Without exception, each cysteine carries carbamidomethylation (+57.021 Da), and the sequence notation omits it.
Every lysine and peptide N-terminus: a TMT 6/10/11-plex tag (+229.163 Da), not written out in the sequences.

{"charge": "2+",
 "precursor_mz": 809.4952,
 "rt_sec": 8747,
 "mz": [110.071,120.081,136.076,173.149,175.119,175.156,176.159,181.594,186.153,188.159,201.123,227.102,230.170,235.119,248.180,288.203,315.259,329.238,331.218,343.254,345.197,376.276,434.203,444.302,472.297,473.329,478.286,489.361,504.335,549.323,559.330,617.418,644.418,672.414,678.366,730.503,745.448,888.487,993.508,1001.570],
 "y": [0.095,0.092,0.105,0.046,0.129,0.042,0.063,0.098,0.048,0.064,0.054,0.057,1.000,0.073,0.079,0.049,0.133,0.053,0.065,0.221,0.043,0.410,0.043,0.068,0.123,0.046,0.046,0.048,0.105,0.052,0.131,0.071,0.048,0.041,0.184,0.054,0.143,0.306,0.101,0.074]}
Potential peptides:
#1 IESLTDIIQK, near certain, 99%
Mods: only the fixed ones; Formula: C67[13C]8H130N14[15N]2O22; Calculated mass: 1616.9755 Da; Mass error: +0.2 ppm; Matched intensity: 59%; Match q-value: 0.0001; Observed mass: 1616.976 Da
Peak assignments:
230.17: cleaved tag
376.28: y1
888.49: b6
343.25: b1
315.26: a1
559.33: b3
472.30: b2
504.34: y2
1001.57: b7
617.42: y3
444.30: a2
730.50: y4
644.42: a4
672.41: b4

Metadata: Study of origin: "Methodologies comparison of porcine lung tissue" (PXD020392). Organism: Sus scrofa domesticus. Experimental condition: material: lung tissue; tmt mix: control and hydrogen sulfide inhalation lung samples; fraction: fraction 4. Digestion: trypsin. Fragmentation was carried out by HCD, with Orbitrap Fusion Lumos as the instrument.